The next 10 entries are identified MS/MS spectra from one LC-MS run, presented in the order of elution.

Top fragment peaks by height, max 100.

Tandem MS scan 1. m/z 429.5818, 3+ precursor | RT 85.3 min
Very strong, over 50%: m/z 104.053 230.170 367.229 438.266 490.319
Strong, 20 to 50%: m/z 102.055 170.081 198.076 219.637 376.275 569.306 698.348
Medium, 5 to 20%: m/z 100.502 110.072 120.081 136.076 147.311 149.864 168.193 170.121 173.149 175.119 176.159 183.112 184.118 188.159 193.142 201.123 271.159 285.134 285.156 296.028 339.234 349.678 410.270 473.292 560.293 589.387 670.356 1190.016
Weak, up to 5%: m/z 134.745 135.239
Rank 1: [+229.1629]-HAMEVNK[+229.1629]
P(correct): 0.99
Theoretical neutral mass: 1285.7218 Da; Share of listed intensity explained: 76%; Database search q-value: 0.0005; Order not shown by the fragments: none
Fragment annotation: [(102.055, "E immonium"), (104.053, "M immonium"), (110.072, "H immonium"), (184.118, "b1++"), (219.637, "b2++"), (230.170, "cleaved tag"), (285.156, "b3++"), (339.234, "a1"), (349.678, "b4++"), (367.229, "b1"), (376.275, "y1"), (410.270, "a2"), (438.266, "b2"), (473.292, "y2-NH3"), (490.319, "y2"), (569.306, "b3"), (589.387, "y3"), (670.356, "a4"), (698.348, "b4")]

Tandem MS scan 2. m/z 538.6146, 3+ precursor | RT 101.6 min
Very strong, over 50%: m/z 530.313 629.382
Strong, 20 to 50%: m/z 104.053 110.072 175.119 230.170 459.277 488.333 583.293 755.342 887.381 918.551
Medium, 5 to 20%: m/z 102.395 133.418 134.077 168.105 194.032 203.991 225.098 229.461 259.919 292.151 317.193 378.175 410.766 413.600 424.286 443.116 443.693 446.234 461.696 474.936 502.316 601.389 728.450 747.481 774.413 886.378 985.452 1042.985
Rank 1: [+229.1629]-ASAAVVMGDHEAAR
P(correct): 0.99
Theoretical neutral mass: 1612.8194 Da; Share of listed intensity explained: 70%; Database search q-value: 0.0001; Order not shown by the fragments: A1-A3, G8-D9
Fragment annotation: [(104.053, "M immonium"), (110.072, "H immonium"), (175.119, "y1"), (230.170, "cleaved tag"), (292.151, "y5++"), (317.193, "y3"), (378.175, "y7++"), (443.693, "y8++"), (446.234, "y4"), (459.277, "b3"), (502.316, "a4"), (530.313, "b4"), (583.293, "y5"), (601.389, "a5"), (629.382, "b5"), (728.450, "b6"), (755.342, "y7"), (886.378, "y8"), (985.452, "y9")]

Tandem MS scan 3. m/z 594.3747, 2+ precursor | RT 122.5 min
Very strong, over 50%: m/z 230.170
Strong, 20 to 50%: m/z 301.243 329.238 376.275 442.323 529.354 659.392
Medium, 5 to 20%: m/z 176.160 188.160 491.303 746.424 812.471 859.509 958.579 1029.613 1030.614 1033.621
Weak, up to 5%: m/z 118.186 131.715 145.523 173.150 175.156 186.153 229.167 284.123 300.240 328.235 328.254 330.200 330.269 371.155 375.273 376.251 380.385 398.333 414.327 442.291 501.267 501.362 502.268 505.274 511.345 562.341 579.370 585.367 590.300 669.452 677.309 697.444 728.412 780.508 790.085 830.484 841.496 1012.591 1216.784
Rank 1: [+229.1629]-VLSPADK[+229.1629]
P(correct): 0.99
Theoretical neutral mass: 1186.7327 Da; Share of listed intensity explained: 79%; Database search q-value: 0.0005; Order not shown by the fragments: none
Fragment annotation: [(230.170, "cleaved tag"), (284.123, "int PAD"), (301.243, "a1"), (329.238, "b1"), (330.200, "y4++"), (371.155, "int SPAD"), (376.275, "y1"), (414.327, "a2"), (442.323, "b2"), (491.303, "y2"), (501.362, "a3"), (511.345, "b3-H2O"), (529.354, "b3"), (562.341, "y3"), (585.367, "p-H2O++"), (659.392, "y4"), (669.452, "a5"), (697.444, "b5"), (728.412, "y5-H2O"), (746.424, "y5"), (812.471, "b6"), (841.496, "y6-H2O"), (859.509, "y6")]

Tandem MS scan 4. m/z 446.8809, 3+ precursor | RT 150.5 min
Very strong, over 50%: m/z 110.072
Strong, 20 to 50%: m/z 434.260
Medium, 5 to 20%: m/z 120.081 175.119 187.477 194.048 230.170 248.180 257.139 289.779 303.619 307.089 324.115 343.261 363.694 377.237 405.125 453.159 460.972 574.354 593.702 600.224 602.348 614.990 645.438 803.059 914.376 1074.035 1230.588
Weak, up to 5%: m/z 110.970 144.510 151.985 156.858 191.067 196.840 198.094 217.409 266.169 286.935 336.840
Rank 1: [+229.1629]-FGPAHFEC[+45.9877]R
P(correct): 0.99
Theoretical neutral mass: 1337.6212 Da; Share of listed intensity explained: 60%; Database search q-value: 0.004; Order not shown by the fragments: P3-A4
Fragment annotation: [(110.072, "H immonium"), (120.081, "F immonium"), (175.119, "y1"), (230.170, "cleaved tag"), (307.089, "y2-NH3"), (324.115, "y2"), (377.237, "b1"), (434.260, "b2"), (453.159, "y3"), (574.354, "a4"), (600.224, "y4"), (602.348, "b4")]

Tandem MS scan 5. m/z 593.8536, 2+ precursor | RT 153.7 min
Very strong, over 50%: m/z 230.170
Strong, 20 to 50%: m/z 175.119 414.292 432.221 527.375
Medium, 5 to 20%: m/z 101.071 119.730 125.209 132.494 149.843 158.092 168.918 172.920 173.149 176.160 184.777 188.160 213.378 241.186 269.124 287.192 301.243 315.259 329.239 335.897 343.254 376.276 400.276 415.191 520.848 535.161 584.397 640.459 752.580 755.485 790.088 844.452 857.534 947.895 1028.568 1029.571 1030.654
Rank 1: [+229.1629]-LAILDQER
P(correct): 0.99
Theoretical neutral mass: 1185.6920 Da; Share of listed intensity explained: 58%; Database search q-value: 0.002; Order not shown by the fragments: Q6-E7
Fragment annotation: [(101.071, "Q immonium"), (158.092, "y1-NH3"), (175.119, "y1"), (230.170, "cleaved tag"), (315.259, "a1"), (343.254, "b1"), (414.292, "b2"), (415.191, "y3-NH3"), (432.221, "y3"), (527.375, "b3"), (640.459, "b4"), (755.485, "b5"), (844.452, "y7")]

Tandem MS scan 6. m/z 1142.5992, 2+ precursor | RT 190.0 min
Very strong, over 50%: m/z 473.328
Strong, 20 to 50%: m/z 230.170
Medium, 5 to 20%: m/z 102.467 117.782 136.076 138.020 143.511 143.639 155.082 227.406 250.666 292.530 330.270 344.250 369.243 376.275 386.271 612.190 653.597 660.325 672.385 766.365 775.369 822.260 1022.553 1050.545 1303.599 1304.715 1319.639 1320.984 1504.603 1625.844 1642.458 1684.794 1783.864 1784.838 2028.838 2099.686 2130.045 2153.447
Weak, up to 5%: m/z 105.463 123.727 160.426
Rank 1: [+229.1629]-RPC[+45.9877]FSALGPDETYVPK[+229.1629]
P(correct): 0.90
Theoretical neutral mass: 2283.1797 Da; Share of listed intensity explained: 58%; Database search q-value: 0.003; Order not shown by the fragments: P2-L7, G8-D10, E11-T12, Y13-V14
Fragment annotation: [(136.076, "Y immonium"), (155.082, "int GP"), (230.170, "cleaved tag"), (376.275, "y1"), (386.271, "b1"), (473.328, "y2"), (660.325, "b10++"), (766.365, "b12-H2O++"), (775.369, "b12++"), (1022.553, "a7"), (1050.545, "b7"), (1319.639, "b10"), (1783.864, "y14-H2O"), (1784.838, "y14-NH3")]

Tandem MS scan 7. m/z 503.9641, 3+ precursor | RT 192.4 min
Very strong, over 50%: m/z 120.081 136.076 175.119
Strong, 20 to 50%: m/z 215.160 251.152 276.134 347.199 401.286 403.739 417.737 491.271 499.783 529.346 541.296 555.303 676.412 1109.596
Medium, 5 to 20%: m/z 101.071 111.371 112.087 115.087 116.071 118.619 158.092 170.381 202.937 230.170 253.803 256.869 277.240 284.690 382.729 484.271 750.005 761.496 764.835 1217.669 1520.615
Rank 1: [+229.1629]-RDGYLFQLLR
P(correct): 0.99
Theoretical neutral mass: 1508.8666 Da; Share of listed intensity explained: 63%; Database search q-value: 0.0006; Order not shown by the fragments: R1-D2, G3-L5
Fragment annotation: [(101.071, "Q immonium"), (112.087, "R-NH3 immonium"), (120.081, "F immonium"), (136.076, "Y immonium"), (158.092, "y1-NH3"), (175.119, "y1"), (230.170, "cleaved tag"), (251.152, "b2++"), (276.134, "int FQ"), (401.286, "y3"), (417.737, "b5++"), (484.271, "b2-NH3"), (491.271, "b6++"), (529.346, "y4"), (541.296, "b3-NH3"), (555.303, "b7++"), (676.412, "y5"), (1109.596, "b7")]

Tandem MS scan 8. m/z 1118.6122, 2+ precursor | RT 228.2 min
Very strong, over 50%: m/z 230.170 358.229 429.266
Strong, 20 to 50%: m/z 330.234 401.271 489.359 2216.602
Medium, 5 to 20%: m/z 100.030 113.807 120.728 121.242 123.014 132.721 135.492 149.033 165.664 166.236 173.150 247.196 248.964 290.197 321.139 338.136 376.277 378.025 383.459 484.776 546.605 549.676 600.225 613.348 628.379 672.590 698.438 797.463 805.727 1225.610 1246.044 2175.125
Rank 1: [+229.1629]-QAPSIATIGSTC[+45.9877]DLNLK[+229.1629]
P(correct): 0.90
Theoretical neutral mass: 2235.2009 Da; Share of listed intensity explained: 49%; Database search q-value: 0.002; Order not shown by the fragments: P3-S4, I5-A6, T7-I8, G9-N15
Fragment annotation: [(230.170, "cleaved tag"), (330.234, "a1"), (358.229, "b1"), (376.277, "y1"), (401.271, "a2"), (429.266, "b2"), (489.359, "y2"), (613.348, "b4"), (797.463, "b6"), (1225.610, "y9")]

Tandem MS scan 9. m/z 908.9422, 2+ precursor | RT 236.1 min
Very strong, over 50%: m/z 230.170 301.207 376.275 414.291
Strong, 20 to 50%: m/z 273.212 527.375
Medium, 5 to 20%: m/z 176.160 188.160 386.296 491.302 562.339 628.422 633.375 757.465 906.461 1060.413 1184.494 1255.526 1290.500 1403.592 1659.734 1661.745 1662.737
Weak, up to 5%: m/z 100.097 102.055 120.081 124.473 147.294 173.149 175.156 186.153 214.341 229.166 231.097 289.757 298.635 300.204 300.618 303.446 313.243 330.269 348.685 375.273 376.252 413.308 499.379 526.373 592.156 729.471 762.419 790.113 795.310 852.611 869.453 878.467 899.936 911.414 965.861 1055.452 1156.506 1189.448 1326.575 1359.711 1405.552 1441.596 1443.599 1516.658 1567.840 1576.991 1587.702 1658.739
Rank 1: [+229.1629]-AILTEC[+45.9877]C[+45.9877]EAADK[+229.1629]
P(correct): 0.99
Theoretical neutral mass: 1815.8645 Da; Share of listed intensity explained: 82%; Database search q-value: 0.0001; Order not shown by the fragments: none
Fragment annotation: [(102.055, "E immonium"), (230.170, "cleaved tag"), (231.097, "int TE"), (273.212, "a1"), (301.207, "b1"), (376.275, "y1"), (386.296, "a2"), (414.291, "b2"), (491.302, "y2"), (499.379, "a3"), (527.375, "b3"), (562.339, "y3"), (628.422, "b4"), (633.375, "y4"), (729.471, "a5"), (757.465, "b5"), (762.419, "y5"), (878.467, "a6"), (899.936, "p-H2O++"), (906.461, "b6"), (911.414, "y6"), (1055.452, "b7"), (1060.413, "y7"), (1156.506, "a8"), (1184.494, "b8"), (1189.448, "y8"), (1255.526, "b9"), (1290.500, "y9"), (1326.575, "b10"), (1403.592, "y10"), (1441.596, "b11"), (1516.658, "y11")]

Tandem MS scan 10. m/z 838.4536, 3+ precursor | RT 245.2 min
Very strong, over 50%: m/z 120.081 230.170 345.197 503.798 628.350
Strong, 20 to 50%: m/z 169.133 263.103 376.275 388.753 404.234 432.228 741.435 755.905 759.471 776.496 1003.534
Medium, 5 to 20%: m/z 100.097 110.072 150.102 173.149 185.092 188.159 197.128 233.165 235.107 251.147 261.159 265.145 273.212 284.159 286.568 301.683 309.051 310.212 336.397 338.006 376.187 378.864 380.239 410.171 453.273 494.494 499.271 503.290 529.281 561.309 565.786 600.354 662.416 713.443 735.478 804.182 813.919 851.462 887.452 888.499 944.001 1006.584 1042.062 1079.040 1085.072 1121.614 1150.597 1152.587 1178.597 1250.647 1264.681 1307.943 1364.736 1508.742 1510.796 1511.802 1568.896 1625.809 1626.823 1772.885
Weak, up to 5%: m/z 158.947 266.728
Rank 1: [+229.1629]-DSPVLFDFIEDTEPFRK[+229.1629]
P(correct): 0.99
Theoretical neutral mass: 2512.3255 Da; Share of listed intensity explained: 78%; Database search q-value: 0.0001; Order not shown by the fragments: P14-R16
Fragment annotation: [(120.081, "F immonium"), (169.133, "int PV-CO"), (185.092, "int SP"), (197.128, "int PV"), (230.170, "cleaved tag"), (233.165, "int LF-CO"), (235.107, "int FD-CO"), (261.159, "int LF"), (263.103, "int FD"), (284.159, "int SPV"), (310.212, "int PVL"), (345.197, "b1"), (376.187, "int LFD"), (376.275, "y1"), (380.239, "y4-NH3++"), (388.753, "y4++"), (404.234, "a2"), (410.171, "int FDF"), (432.228, "b2"), (453.273, "y5++"), (503.798, "y6++"), (529.281, "b3"), (561.309, "y7++"), (600.354, "a4"), (628.350, "b4"), (662.416, "y3-NH3"), (713.443, "a5"), (741.435, "b5"), (755.905, "y10++"), (759.471, "y4-NH3"), (776.496, "y4"), (888.499, "b6"), (1003.534, "b7"), (1006.584, "y6"), (1085.072, "y16++"), (1121.614, "y7"), (1150.597, "b8"), (1250.647, "y8"), (1510.796, "y10"), (1511.802, "y10 13C"), (1772.885, "y12")]

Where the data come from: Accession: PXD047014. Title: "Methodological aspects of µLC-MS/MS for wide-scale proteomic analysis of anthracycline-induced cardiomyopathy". The sample material stems from Oryctolagus cuniculus. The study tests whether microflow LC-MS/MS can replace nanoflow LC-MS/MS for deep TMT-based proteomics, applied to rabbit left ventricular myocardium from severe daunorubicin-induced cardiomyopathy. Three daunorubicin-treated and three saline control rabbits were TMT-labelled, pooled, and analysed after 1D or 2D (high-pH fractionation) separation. LV myocardium lysed in SDC/urea, TCEP/MMTS, acetone precipitation, Lys-C/trypsin digestion, TMT 10-plex labelling and pooling, high-pH reversed-phase fractionation, microflow (HALO C18, 1 mm) or nanoflow LC on Q Exactive Plus, positive mode MS2. Recorded for this sample: strain: New Zealand White; material: left ventricular myocardium; tmt channels: daunorubicin-treated and saline control, 3 animals each. Digestion was done with trypsin. Fragmentation mode: HCD.